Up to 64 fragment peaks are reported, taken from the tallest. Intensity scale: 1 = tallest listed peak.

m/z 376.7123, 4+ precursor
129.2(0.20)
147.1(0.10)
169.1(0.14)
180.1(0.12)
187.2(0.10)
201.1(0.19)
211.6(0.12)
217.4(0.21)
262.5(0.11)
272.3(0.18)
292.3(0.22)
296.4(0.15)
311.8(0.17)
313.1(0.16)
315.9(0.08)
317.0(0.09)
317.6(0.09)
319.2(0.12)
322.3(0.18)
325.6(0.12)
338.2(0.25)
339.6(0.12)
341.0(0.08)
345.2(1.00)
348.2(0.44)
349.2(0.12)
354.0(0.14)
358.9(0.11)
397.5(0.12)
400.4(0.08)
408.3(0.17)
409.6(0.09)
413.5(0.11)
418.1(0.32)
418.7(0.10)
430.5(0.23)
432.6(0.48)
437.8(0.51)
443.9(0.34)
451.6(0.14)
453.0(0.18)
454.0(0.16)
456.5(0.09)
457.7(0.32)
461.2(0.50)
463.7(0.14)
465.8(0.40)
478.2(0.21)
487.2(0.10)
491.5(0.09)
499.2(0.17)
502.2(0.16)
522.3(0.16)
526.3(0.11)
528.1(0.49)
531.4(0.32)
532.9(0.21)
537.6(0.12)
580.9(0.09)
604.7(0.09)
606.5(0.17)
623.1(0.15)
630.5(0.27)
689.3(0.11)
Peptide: HDAHLN(+0.98)GKVIGTLK (high, 99%)
PTMs: deamidation on N6
Elemental formula: C66H110N20O20
Share of listed intensity explained: 32%
Bonds covered: 7 of 13
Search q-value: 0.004
Protein match: Apolipoprotein B-100 (APOB, P04114)
Location: 3021-3034
Taxon: Homo sapiens
Measured neutral mass: 1502.820 Da
Residues whose order the peaks leave open: H1-H4, G7-K8, I10-T12
Labelled peaks:
345.2  b6^2+
437.8  b8^2+
461.2  b4
465.8  y9^2+
418.1  y4 or y12^3+
531.4  y5
630.5  y6
408.3  y8^2+
522.3  y10^2+
623.1  b12^2+
689.3  b6
147.1  y1
487.2  b9^2+

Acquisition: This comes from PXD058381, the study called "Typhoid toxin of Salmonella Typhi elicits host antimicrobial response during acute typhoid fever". This sample is of Homo sapiens origin. Sample conditions: material: blood plasma, immunodepleted of 14 abundant proteins. Protein cleavage by trypsin. The spectra come from LTQ Orbitrap Elite, and fragmentation was by CID. MS2 resolution: low (0.5 m/z tolerance).